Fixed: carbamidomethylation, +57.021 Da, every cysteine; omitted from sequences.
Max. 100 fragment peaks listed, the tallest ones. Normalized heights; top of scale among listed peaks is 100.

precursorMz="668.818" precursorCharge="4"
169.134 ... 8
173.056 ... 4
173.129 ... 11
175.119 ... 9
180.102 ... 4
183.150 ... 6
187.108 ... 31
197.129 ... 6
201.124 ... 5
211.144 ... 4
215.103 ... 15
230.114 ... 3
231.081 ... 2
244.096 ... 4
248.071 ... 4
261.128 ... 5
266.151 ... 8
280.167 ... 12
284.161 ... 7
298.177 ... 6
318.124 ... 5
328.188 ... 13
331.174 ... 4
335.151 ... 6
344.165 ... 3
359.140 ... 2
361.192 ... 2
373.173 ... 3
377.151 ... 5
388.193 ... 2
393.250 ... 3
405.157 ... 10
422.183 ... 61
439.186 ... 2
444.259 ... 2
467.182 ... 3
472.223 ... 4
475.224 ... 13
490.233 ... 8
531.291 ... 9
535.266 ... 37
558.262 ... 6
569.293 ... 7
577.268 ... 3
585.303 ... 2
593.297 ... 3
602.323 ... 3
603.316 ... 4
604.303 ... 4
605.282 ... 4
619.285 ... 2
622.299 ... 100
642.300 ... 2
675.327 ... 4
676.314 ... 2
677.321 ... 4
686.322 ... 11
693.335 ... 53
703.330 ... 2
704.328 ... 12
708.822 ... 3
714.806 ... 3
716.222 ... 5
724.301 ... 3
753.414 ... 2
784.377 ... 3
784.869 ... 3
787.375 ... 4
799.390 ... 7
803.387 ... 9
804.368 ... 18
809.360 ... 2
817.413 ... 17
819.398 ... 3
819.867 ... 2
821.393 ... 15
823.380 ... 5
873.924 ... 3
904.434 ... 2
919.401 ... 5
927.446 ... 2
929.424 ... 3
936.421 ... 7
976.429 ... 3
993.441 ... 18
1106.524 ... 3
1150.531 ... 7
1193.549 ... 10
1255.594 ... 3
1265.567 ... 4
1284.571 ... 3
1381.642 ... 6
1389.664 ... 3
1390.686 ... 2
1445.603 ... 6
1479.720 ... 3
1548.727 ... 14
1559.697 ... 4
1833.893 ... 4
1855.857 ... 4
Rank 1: DVVM(+15.99)TQT(+79.97)PLSLPVSLGDQASISCR via the M+2 peak, moderate, 65%; DVVM(+15.99)T(+79.97)QTPLSLPVSLGDQASISCR via the M+2 peak, very low, 15%; DVVM(+15.99)TQTPLS(+79.97)LPVSLGDQASISCR via the M+2 peak, very low, 15%
The site of the modification is ambiguous.
Observed mass: 2671.243 Da (M+2 peak)
Assigned peaks (first sequence): [(622.299, "y5"), (422.183, "y3"), (693.335, "y6"), (535.266, "y4"), (187.108, "a2"), (804.368, "y7-NH3"), (993.441, "y9"), (215.103, "b2"), (821.393, "y7"), (280.167, "PLS-H2O internal"), (173.129, "LS-CO internal"), (405.157, "y3-NH3"), (1193.549, "y11"), (803.387, "y7-H2O"), (175.119, "y1"), (169.134, "PV-CO internal"), (266.151, "PVS-H2O internal"), (284.161, "PVS internal"), (936.421, "y8"), (569.293, "PVSLGD internal"), (298.177, "PLS internal"), (335.151, "y2"), (197.129, "PV internal"), (183.150, "PL-CO internal"), (919.401, "y8-NH3"), (377.151, "M(+15.99)TQ internal"), (201.124, "LS internal"), (318.124, "y2-NH3"), (248.071, "SC internal"), (677.321, "y6-NH3 13C"), (211.144, "PL internal"), (675.327, "y6-H2O"), (173.056, "GD internal"), (1106.524, "y10"), (1389.664, "y13"), (230.114, "TQ internal"), (373.173, "SLGD internal"), (676.314, "y6-NH3"), (359.140, "M(+15.99)TQ-H2O internal")]

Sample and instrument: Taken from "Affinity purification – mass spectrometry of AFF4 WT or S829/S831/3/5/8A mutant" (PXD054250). The sample was obtained from Homo sapiens. The sample: strain: HEK293T; material: cells; treatment: insulin; dose: 100 nM; time: 30 min; extract: anti-FLAG immunoprecipitation. Peptides were produced with trypsin as the protease. Analysis was carried out on Orbitrap Fusion Lumos. Fragment peaks have been charge-reduced to 1+ wherever their charge could be determined.